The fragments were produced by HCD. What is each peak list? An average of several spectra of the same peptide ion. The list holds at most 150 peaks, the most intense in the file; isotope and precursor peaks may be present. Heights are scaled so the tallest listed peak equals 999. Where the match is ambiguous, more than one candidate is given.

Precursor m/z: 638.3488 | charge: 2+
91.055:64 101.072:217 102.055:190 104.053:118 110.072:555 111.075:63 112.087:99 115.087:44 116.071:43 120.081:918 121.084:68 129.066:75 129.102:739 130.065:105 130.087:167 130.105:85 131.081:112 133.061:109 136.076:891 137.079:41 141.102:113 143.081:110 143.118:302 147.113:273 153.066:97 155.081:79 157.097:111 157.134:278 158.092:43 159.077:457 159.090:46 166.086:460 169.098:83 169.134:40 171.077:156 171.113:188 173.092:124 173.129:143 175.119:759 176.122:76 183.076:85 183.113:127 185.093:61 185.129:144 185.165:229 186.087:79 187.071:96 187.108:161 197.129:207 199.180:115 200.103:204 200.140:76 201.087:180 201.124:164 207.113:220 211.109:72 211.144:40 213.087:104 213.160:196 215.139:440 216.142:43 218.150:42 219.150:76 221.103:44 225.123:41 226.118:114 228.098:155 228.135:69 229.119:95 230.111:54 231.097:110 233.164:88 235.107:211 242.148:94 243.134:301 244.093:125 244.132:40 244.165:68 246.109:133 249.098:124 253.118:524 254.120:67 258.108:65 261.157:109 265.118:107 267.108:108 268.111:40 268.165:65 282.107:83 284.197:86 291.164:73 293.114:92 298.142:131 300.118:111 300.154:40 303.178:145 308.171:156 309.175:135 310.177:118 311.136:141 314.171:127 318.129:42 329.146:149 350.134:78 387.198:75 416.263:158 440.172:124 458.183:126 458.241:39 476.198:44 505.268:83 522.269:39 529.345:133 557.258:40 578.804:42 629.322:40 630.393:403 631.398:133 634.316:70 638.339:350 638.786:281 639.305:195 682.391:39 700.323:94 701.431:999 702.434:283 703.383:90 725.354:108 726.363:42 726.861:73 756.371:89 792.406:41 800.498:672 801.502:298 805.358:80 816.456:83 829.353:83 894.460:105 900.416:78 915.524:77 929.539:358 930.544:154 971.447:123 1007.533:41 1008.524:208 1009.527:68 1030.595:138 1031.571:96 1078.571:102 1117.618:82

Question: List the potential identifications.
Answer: TGSTEVATLLQR
Chance of being right: 99%

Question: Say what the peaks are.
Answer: immonium Q = 101.072; immonium E = 102.055; immonium R-17 = 112.087; a2 = 131.081; y1-17 = 158.092; b2 = 159.077; y1 = 175.119; y1 13C = 176.122; b3-18 = 228.098; b3 = 246.109; int STE-18 = 300.118; int EVA = 300.154; y2 = 303.178; int STE = 318.129; b4-18 = 329.146; y3 = 416.263; b5 = 476.198; y4 = 529.345; b6-18 = 557.258; y5 = 630.393; y5 13C = 631.398; y6 = 701.431; y6 13C = 702.434; y7 = 800.498; y7 13C = 801.502; y8 = 929.539; y8 13C = 930.544; y9 = 1030.595; y10 = 1117.618